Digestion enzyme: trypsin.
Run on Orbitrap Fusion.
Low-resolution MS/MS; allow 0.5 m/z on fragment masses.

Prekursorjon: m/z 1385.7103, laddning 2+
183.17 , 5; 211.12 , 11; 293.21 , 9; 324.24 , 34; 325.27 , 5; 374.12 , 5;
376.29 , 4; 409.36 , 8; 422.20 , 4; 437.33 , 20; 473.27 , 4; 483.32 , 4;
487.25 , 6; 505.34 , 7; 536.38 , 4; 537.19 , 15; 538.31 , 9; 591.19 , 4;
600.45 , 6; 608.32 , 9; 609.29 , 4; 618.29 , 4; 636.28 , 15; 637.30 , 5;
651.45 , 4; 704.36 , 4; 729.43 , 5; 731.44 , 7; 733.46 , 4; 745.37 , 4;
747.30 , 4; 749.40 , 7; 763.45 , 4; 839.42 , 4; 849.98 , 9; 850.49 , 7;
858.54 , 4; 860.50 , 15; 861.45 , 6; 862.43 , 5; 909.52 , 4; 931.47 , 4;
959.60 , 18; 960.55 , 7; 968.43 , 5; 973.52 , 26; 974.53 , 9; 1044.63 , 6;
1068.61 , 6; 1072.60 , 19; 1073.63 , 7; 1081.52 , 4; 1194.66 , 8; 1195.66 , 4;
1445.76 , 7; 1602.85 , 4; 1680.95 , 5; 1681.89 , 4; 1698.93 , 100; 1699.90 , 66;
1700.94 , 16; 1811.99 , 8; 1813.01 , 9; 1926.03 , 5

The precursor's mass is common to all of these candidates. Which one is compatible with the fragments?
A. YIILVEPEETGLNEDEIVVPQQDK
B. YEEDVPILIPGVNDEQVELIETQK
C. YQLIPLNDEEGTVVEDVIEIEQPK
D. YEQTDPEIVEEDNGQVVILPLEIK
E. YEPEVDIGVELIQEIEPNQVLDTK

Option B, YEEDVPILIPGVNDEQVELIETQK. b and y ions matched: 2 for A, 16 for B, 1 for C, 2 for D and 4 for E.

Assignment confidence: very strong
Fragment ions: {"y15": 1698.93, "y15 isotope": 1699.90, "b9": 1072.60, "y8 or b8": 959.60, "y7": 860.50, "b4": 537.19, "b5": 636.28, "b2": 293.21, "y15++": 849.98, "a5": 608.32, "y4": 505.34, "b9 isotope": 1073.63, "y12": 1445.76, "y6": 731.44, "y5-H2O": 600.45, "y4-H2O": 487.25, "a9": 1044.63, "y7 isotope": 861.45, "b5 isotope": 637.30, "y15-H2O": 1680.95, "b5-H2O": 618.29, "b6": 733.46, "a8": 931.47, "y3": 376.29, "b3": 422.20}